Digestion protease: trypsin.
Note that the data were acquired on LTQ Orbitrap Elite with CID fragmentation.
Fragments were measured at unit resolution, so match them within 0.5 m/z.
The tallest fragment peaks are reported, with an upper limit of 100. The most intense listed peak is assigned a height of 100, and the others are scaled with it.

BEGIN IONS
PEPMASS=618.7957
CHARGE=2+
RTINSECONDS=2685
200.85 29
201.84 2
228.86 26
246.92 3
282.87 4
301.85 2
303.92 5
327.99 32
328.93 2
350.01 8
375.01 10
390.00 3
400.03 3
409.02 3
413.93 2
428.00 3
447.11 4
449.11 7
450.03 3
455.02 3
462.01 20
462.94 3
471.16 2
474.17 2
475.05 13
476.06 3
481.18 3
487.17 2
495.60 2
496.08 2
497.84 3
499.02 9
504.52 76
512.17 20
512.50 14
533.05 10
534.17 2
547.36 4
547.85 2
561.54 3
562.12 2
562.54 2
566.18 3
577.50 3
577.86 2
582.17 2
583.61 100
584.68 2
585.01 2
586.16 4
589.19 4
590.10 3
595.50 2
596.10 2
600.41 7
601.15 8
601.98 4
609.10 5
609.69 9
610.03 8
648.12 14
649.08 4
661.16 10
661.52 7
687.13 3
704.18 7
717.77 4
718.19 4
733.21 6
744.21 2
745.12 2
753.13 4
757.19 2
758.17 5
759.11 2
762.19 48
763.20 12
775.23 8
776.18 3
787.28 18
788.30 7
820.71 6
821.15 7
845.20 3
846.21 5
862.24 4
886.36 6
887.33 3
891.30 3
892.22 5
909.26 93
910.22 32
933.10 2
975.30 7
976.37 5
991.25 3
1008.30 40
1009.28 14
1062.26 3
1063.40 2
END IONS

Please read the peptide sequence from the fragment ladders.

The precursor at m/z 618.7957 with charge 2+ has a neutral mass of 1235.577 Da.

Reading the y ions from the C-terminus, with water plus a proton (19.018) as the start:
y2 303.92: +284.90 = a gap (could be E + R, or V + W, in either order)
y3 375.01: +71.09 = A
y4 462.01: +87.00 = S
y5 533.05: +71.04 = A
y6 648.12: +115.07 = D
y7 762.19: +114.07 = N
y8 909.26: +147.07 = F
y9 1008.30: +99.04 = V
From: last y ion; to: whole peptide (MH+); difference: 228.28 = a gap (could be D + L/I, or E + V, or M + P, or N + N, in either order)

The b series is read from the N-terminus and starts from a proton (1.007):
b2 228.86: +227.85 = a gap (could be D + L/I, or E + V, or M + P, or N + N, in either order)
b3 327.99: +99.13 = V
b4 475.05: +147.06 = F
b5 589.19: +114.14 = N
b6 704.18: +114.99 = D
b7 775.23: +71.05 = A
b8 862.24: +87.01 = S
b10 1062.26: +200.02 = a gap (could be A + E, or L/I + S, or T + V, in either order)
Last b ion to MH+ minus water: 156.31 = R

The complement of y 303.92 lies 128.59 from b 1062.26: E

Together the steps give {227.85}VFNDASAER, with each open stretch written as its mass.

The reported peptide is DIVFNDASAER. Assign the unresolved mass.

- DI: calculated 228.111, observed 227.85
Total: 1235.578 Da calculated, 1235.577 Da from the precursor.

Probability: 0.99
Peak annotations:
ion	m/z
y2	303.92
y3	375.01
y4	462.01
y5	533.05
y6	648.12
y7	762.19
y8	909.26
y9	1008.30
y9++	504.52
b2	228.86
b3	327.99
b4	475.05
b5	589.19
b6	704.18
b7	775.23
b8	862.24
b10	1062.26
y7-H2O	744.21
y7-NH3	745.12
y8-H2O	891.30
y8-NH3	892.22
y9-NH3	991.25
b6-NH3	687.13
b7-H2O	757.19
b7-NH3	758.17
b8-NH3	845.20
a2	200.85
a4	447.11
prec-H2O++	609.69
y4 13C	462.94
b4 13C	476.06
y5 13C	534.17
y6 13C	649.08
b7-NH3 13C	759.11
y7 13C	763.20
b7 13C	776.18
y8 13C	910.22
y9 13C	1009.28